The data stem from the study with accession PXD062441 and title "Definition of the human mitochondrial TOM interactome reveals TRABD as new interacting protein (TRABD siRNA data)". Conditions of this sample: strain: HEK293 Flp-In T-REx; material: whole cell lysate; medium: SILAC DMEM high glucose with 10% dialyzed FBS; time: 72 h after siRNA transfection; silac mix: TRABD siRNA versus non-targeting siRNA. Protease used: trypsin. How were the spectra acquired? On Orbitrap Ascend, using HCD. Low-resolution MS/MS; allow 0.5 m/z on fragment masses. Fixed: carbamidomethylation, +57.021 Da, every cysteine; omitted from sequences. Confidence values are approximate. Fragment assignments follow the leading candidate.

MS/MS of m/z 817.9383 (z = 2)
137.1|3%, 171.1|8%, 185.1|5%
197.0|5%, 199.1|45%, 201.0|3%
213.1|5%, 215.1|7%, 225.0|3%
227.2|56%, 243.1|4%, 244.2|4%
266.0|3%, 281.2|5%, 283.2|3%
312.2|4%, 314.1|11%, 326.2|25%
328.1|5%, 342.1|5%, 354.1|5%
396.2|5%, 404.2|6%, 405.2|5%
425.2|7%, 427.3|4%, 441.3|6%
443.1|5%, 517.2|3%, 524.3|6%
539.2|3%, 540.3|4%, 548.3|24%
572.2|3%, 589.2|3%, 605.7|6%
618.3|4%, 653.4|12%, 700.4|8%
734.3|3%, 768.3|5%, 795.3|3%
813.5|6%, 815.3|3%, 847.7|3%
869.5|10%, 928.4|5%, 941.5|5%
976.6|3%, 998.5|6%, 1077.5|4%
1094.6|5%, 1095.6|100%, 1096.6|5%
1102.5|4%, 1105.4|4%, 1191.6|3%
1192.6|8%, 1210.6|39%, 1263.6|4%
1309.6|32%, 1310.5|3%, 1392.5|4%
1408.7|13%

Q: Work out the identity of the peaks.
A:
* 283.2 = y2
* 396.2 = y3
* 524.3 = y4
* 653.4 = y5
* 768.3 = y6
* 869.5 = y7
* 998.5 = y8
* 1095.6 = y9
* 548.3 = y9^2+
* 1210.6 = y10
* 1309.6 = y11
* 1408.7 = y12
* 227.2 = b2
* 326.2 = b3
* 425.2 = b4
* 540.3 = b5
* 137.1 = y1-H2O
* 1077.5 = y9-H2O
* 1192.6 = y10-H2O
* 199.1 = a2
* 1096.6 = y9 iso1
* 1310.5 = y11 iso1

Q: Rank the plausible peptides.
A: LLVVDPETDEQLQK[Label:13C(6)15N(2)]
Confidence: firm
Other candidates: none

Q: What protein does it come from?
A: Na(+)/H(+) exchange regulatory cofactor NHE-RF1 (NHERF1, O14745), residues 88 to 101.

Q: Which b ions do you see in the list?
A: b2, b3, b4 and b5.

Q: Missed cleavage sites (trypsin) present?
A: It has none.